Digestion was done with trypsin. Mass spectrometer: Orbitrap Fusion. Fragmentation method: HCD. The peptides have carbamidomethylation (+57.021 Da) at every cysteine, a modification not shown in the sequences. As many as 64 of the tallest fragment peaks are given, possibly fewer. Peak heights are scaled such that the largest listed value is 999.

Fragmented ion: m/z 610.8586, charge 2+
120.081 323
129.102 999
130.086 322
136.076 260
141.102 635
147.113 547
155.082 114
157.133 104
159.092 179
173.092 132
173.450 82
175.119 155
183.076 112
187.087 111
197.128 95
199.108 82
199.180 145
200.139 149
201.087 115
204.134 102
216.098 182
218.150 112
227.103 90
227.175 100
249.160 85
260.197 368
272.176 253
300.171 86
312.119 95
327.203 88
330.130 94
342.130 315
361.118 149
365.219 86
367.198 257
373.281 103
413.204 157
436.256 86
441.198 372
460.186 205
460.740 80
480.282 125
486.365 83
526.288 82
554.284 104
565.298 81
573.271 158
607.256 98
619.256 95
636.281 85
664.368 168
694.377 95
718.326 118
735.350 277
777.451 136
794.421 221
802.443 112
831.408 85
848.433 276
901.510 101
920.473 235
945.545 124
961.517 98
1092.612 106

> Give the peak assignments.
129.102 y1-H2O; 147.113 y1; 260.197 y2; 120.081 imm(F); 130.086 y1-NH3; 735.350 b6; 848.433 b7; 460.186 internal-DMNV; 361.118 internal-DMN; 945.545 y8; 718.326 b6-NH3; 1092.612 y9; 373.281 y3; 961.517 b8; 619.256 b5-NH3; 327.203 internal-NVL; 636.281 b5; 831.408 b7-NH3; 486.365 y4

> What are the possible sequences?
KFDMNVLILK
P(correct): 0.99
Close rivals: none found

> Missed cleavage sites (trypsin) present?
1: after K1.